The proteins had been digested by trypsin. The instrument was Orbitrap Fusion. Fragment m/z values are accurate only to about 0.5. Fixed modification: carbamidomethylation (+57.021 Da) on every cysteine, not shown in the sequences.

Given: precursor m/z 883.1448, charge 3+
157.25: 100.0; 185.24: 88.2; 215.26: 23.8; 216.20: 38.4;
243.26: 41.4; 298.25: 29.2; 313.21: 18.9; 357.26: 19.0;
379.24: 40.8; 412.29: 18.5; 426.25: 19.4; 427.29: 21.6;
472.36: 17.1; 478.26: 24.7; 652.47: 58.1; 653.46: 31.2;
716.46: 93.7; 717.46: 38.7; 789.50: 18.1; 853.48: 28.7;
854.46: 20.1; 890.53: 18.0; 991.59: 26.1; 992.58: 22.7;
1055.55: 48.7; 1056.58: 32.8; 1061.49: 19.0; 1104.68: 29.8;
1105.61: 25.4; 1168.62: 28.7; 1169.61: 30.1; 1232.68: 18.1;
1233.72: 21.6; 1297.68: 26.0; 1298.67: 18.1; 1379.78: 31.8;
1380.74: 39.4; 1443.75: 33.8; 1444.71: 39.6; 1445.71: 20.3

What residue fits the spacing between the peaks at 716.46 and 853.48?
The two peaks differ by 137.02; this matches histidine (H), residue mass 137.06.

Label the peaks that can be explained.
157.25: a2
185.24: b2
298.25: b3
427.29: b4
472.36: y4
478.26: y8 2+
716.46: y6
717.46: y6 13C
853.48: y7
854.46: y7 13C
1055.55: y9
1056.58: y9 13C
1168.62: y10
1443.75: y12

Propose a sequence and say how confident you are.
AILENSVSQYVFQLTTHPM(+15.99)LLVK
Estimated confidence: 0.99

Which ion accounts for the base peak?
Ion: a2. m/z: 157.25. Corresponds to the first 2 residues (AI), charge 1+, minus CO.

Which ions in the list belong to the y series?
y4, y6, y7, y8, y9, y10 and y12.

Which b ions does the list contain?
b2, b3 and b4.

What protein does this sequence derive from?
UspA (Tery_4503, Q10W85), residues 110 to 132.